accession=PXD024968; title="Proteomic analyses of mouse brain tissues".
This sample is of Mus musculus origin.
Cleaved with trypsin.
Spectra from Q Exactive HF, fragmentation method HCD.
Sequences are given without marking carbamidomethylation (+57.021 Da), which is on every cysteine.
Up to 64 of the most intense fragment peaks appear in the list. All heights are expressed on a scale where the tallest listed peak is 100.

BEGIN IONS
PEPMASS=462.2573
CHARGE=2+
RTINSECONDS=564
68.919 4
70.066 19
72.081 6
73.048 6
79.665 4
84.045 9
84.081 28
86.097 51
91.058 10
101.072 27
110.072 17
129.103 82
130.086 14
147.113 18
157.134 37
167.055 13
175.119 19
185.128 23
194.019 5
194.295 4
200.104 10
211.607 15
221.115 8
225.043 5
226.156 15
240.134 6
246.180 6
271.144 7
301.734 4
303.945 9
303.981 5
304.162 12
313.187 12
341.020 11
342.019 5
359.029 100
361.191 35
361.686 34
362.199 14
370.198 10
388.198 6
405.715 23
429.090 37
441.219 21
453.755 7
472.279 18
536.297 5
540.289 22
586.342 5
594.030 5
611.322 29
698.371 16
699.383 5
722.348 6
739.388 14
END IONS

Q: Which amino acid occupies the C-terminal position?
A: The residue is arginine (R).

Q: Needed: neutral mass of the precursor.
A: 922.500 Da [(m/z − 1.00728) × 2].

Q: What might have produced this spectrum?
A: LAQAVHER
Posterior probability: 0.99

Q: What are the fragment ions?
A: immonium V 72.081 | immonium E-H2O 84.045 | immonium L/I 86.097 | immonium Q 101.072 | immonium H 110.072 | a2 157.134 | y1 175.119 | b2 185.128 | y2 304.162 | b3 313.187 | y6-H2O²⁺ 361.191 | y6-NH3²⁺ 361.686 | y6²⁺ 370.198 | y7²⁺ 405.715 | y3 441.219 | y4 540.289 | y5 611.322 | y6 739.388

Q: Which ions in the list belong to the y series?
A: y1, y2, y3, y4, y5, y6 and y7.